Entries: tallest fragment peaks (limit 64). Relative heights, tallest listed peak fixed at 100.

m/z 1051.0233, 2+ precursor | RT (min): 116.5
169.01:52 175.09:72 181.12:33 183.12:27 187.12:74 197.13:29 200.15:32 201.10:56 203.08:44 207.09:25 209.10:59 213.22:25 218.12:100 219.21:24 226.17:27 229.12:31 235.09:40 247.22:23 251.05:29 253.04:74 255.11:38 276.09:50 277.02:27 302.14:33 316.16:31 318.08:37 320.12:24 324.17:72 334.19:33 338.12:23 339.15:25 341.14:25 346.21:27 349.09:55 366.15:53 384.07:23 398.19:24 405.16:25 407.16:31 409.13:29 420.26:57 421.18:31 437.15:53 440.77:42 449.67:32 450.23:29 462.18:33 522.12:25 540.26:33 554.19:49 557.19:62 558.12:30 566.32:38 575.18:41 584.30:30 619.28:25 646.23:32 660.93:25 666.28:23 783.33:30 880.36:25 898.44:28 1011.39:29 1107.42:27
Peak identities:
218.12 → y2+
187.12 → b2+
420.26 → y4+
349.09 → y3+
575.18 → b5+
334.19 → b3+
462.18 → b4+
200.15 → y2-H2O+
646.23 → b6+
316.16 → b3-H2O+
783.33 → b7+
1011.39 → b9+
898.44 → b8+
880.36 → b8-H2O+
666.28 → y6+
Peptide candidates:
  EGFKIAHDISSYSFVAMAK - 0.99
Modifications: none; Elemental formula: C96H145N23O28S; Calculated mass: 2100.0350 Da; Error: -1.4 ppm; Protein match: Enoyl-[acyl-carrier-protein] reductase [NADH] FabI (fabI, P0AEK5); Location: 111-129; Taxon: Escherichia coli; Residues whose order the peaks leave open: E1-G2, S10-S13, F14-V15, A18-K19

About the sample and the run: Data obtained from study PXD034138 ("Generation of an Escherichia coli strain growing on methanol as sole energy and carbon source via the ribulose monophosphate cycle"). The specimen is from Escherichia coli. The study compares the proteome of an ancestral methanol-dependent Escherichia coli strain (BW25113 ΔfrmA ΔtpiA expressing mdh, hps and phi) grown on methanol plus pyruvate with that of an evolved synthetic methylotroph grown on methanol alone. Five biological replicate cultures per strain were harvested at mid-exponential phase and analysed by label-free proteomics. The sample: material: cells. For digestion, trypsin was used. The spectra were recorded on Orbitrap Fusion Lumos. Fragment m/z values are accurate only to about 0.5.